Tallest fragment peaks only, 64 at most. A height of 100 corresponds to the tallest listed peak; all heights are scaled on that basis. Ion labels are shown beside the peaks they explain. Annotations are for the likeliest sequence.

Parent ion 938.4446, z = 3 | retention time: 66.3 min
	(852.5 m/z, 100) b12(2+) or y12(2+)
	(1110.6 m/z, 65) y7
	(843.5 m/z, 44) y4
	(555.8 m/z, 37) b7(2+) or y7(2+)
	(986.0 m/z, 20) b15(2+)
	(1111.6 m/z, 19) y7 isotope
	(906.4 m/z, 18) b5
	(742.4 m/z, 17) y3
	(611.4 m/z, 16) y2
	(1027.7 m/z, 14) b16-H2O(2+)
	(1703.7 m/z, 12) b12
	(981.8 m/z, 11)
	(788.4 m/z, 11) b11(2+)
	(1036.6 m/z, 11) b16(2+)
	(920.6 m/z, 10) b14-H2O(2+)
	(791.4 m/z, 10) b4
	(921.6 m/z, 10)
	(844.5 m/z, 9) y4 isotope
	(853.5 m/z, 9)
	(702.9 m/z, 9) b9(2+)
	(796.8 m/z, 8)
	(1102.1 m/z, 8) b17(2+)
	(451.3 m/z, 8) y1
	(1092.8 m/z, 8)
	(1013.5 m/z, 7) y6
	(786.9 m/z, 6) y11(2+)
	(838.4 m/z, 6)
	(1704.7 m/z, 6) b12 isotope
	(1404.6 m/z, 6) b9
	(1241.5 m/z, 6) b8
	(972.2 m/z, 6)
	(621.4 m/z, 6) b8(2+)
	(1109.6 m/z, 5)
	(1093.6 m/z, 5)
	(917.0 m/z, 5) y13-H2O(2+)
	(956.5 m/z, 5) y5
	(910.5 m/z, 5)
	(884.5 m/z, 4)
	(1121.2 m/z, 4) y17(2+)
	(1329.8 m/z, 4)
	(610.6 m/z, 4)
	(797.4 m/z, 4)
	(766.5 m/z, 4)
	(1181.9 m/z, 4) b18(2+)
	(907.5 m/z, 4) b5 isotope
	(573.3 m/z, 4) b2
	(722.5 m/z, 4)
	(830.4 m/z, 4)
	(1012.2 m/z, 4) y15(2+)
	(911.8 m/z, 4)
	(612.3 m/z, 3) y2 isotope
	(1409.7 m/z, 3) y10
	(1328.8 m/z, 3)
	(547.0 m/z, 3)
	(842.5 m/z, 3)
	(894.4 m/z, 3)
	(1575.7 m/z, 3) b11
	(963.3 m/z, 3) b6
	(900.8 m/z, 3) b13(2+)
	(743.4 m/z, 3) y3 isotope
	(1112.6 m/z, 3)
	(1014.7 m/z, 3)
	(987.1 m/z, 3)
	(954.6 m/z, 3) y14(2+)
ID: (+304.21)-MHSMN(+0.98)GFMYGNQPGLTMC(+57.02)K(+304.21)
Chance of being right: 98%
Chemical formula: C108[13C]14H191N27[15N]4O34S5; Precursor mass error: -0.2 ppm; Cleavages seen: 14 of 18; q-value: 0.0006; Taxon: Homo sapiens; Precursor neutral mass: 2812.312 Da

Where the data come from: The sample was prepared from Homo sapiens. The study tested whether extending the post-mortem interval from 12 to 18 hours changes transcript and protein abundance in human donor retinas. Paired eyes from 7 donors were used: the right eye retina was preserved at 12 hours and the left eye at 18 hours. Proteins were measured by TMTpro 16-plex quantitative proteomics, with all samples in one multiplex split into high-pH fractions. The sample: material: retina (macular punch inferior to fovea); mixed in multiplex: post-mortem interval 12 h and 18 h, 7 donors; fraction: high pH fraction 31% acetonitrile. Proteins were proteolysed with trypsin. Instrument = Orbitrap Eclipse; fragmentation = CID. Fragments were measured at unit resolution, so match them within 0.5 m/z.